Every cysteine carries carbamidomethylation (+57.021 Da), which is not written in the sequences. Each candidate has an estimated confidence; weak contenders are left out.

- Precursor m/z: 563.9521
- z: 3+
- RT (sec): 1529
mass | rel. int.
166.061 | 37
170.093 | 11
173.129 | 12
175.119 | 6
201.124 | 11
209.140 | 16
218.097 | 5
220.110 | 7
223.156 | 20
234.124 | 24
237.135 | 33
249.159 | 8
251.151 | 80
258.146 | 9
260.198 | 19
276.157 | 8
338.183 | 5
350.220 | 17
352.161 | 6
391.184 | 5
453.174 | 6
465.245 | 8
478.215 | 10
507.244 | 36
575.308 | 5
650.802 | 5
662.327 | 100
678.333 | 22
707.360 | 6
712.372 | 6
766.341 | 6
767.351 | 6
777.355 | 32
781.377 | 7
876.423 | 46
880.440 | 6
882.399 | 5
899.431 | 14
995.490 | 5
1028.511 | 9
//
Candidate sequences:
- IYLHENEISLSDEK | 0.90
Formula: C74H116N18O27 | Precursor neutral mass: 1688.834 Da | Termini: one end was not made by the enzyme | Order taken from the database: I1-L3, H4-E7, S9-L10, E13-K14
Fragment assignments:
y2 +EK	276.157
y3 +D	391.184
y4 +S	478.215
y6 +SL	678.333
y11(2+)	650.802
b7	899.431
y2-18	258.146
b7-17	882.399
b8-17	995.490
a2	249.159

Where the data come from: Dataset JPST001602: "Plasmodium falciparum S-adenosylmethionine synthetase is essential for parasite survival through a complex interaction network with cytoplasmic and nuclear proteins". Recorded for this sample: organism: Plasmodium falciparum; strain: NF54; extract: streptavidin pull-down of biotinylated proteins; method: nanoLC-MS/MS Orbitrap Exploris 480 DDA positive mode. The protein sample was treated with trypsin for digestion. These are HCD spectra.